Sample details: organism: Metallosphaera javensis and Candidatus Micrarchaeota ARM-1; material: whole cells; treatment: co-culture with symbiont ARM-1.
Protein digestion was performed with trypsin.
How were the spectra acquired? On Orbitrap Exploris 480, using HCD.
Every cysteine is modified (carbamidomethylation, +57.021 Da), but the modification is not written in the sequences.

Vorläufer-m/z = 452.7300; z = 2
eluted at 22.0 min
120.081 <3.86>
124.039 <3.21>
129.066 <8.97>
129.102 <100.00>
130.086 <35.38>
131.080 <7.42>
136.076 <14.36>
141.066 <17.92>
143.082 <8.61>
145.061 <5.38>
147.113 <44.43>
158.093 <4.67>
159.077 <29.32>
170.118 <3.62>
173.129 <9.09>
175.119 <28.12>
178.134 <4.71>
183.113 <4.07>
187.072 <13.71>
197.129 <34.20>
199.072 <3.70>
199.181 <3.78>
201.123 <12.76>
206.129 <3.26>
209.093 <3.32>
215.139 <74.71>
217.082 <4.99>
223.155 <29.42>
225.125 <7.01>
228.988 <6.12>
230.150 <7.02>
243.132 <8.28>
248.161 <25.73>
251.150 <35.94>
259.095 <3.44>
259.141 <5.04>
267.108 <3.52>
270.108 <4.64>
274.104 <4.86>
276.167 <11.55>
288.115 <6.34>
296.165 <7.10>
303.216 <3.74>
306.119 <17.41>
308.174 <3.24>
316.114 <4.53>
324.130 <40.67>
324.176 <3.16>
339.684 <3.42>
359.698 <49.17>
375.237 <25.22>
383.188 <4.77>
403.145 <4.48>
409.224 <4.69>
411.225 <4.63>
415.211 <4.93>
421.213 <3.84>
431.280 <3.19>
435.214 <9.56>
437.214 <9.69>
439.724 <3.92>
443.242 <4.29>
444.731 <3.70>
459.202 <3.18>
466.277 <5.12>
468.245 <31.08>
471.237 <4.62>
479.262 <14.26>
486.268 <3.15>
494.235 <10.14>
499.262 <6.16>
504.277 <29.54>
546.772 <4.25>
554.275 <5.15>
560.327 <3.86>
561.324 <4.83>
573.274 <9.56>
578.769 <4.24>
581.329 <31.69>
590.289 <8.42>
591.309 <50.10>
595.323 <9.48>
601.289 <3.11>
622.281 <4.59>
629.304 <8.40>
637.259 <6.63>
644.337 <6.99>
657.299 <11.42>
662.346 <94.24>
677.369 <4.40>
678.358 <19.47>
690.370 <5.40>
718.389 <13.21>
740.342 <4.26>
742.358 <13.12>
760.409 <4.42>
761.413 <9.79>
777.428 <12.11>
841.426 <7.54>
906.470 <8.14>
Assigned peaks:
ion	m/z
y1	147.113
y2	248.161
y3	411.225
y4	468.245
y5	581.329
y6	718.389
y6^2	359.698
b2	187.072
b3	324.130
b4	437.214
b5	494.235
b6	657.299
y1-H2O	129.102
y1-NH3	130.086
y2-H2O	230.150
y7-H2O^2	415.211
b3-H2O	306.119
b7-H2O	740.342
a2	159.077
a6	629.304
int(HLG)	308.174
int(HLGY)	471.237
imm(Y)	136.076
Leading candidate: GEHLGYTK
Match confidence: very high
Modified residues: none
Elemental formula: C40H61N11O13
Calculated monoisotopic mass: 903.4450 Da
Intensity explained: 38%
Backbone bonds with an ion: 6 of 7
Neutral mass: 903.445 Da
Peptide ends: one end was not made by the enzyme